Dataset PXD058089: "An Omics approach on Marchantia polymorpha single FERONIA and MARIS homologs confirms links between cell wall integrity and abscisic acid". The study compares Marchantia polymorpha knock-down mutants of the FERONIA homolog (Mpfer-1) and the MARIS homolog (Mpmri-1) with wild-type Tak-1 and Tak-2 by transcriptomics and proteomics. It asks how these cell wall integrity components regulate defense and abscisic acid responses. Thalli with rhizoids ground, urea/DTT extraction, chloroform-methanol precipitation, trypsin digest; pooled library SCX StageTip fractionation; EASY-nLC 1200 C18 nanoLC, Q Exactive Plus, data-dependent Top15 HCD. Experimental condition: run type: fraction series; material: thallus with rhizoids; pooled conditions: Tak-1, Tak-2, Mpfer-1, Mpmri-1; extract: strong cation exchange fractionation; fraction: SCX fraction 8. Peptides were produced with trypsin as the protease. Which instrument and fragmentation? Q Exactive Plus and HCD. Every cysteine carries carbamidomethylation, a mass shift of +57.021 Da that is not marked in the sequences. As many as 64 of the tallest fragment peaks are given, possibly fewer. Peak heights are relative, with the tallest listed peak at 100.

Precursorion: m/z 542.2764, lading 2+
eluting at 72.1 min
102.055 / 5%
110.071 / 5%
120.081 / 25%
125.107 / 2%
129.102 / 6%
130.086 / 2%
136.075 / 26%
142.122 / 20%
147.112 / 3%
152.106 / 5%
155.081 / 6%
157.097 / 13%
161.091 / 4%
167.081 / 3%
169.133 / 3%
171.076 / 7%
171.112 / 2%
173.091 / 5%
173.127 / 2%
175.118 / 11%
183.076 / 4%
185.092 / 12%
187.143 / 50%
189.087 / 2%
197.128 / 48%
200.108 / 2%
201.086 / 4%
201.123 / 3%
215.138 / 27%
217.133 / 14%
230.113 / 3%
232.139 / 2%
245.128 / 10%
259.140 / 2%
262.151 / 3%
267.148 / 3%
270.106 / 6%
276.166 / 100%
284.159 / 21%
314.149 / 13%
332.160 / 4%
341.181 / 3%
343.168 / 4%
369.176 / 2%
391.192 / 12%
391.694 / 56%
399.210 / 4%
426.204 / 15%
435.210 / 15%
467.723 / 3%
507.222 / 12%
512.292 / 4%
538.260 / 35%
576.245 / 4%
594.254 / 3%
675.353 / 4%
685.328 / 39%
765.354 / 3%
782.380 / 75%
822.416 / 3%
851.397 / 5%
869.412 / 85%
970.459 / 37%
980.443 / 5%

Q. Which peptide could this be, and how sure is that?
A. ITSPFFDTR
Match confidence: 0.99

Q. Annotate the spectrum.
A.
120.081  F immonium
157.097  SP-28 internal
161.091  TS-28 internal
167.081  SP-18 internal
171.076  TS-18 internal
175.118  y1
185.092  SP internal
187.143  a2
189.087  TS internal
197.128  b2-18
215.138  b2
217.133  PF-28 internal
245.128  PF internal
259.140  y2-17
276.166  y2
284.159  b3-18
314.149  SPF-18 internal
332.160  SPF internal
343.168  y5(2+)
391.192  y3
391.694  y6(2+)
426.204  y7-18(2+)
435.210  y7(2+)
507.222  PFFD internal
538.260  y4
675.353  b6-18
685.328  y5
765.354  y6-17
782.380  y6
851.397  y7-18
869.412  y7
970.459  y8

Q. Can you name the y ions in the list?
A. y1, y2, y3, y4, y5, y6, y7 and y8.